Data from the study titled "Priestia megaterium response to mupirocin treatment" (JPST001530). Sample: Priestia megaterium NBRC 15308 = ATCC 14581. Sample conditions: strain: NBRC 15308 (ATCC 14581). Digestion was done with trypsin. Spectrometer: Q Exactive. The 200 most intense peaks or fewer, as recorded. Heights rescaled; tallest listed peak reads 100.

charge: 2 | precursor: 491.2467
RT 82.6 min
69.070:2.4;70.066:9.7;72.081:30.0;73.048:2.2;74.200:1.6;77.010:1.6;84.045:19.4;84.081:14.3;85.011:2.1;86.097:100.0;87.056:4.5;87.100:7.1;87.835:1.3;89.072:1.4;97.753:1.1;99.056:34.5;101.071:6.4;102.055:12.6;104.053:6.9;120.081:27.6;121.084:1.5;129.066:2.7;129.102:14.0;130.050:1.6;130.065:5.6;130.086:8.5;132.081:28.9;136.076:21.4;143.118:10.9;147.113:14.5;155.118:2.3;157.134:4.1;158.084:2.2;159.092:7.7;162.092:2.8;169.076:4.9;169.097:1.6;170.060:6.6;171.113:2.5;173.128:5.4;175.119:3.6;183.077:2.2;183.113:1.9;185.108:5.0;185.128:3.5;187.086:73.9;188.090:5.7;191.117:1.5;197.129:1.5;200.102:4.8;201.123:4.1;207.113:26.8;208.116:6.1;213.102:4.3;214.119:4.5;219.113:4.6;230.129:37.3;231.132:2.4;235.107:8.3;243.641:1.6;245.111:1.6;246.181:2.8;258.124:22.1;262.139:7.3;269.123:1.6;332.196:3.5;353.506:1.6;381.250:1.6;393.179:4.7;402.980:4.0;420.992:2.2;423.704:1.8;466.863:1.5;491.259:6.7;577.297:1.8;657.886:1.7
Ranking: {"AWFALMDK": "fairly high, 95%"}
Modified residues: none | Molecular formula: C47H68N10O11S | Precursor error: -0.1 ppm | Bonds covered: 5 of 7 | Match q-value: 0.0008 | Protein: Uroporphyrinogen decarboxylase (hemE, A0A0B6AD31) | Measured neutral mass: 980.479 Da | Stretches of unproven order: A1-W2, A4-L5
Annotated peaks:
  86.097 immonium L/I
  230.129 a2
  120.081 immonium F
  258.124 b2
  147.113 y1
  84.081 immonium K-17
  129.102 y1-18
  130.086 y1-17
  159.092 immonium W
  262.139 y2
  87.100 immonium L/I iso1
  104.053 immonium M
  393.179 y3
  332.196 FAL internal
  231.132 a2 iso1
  577.297 y5
  245.111 y2-17
  121.084 immonium F iso1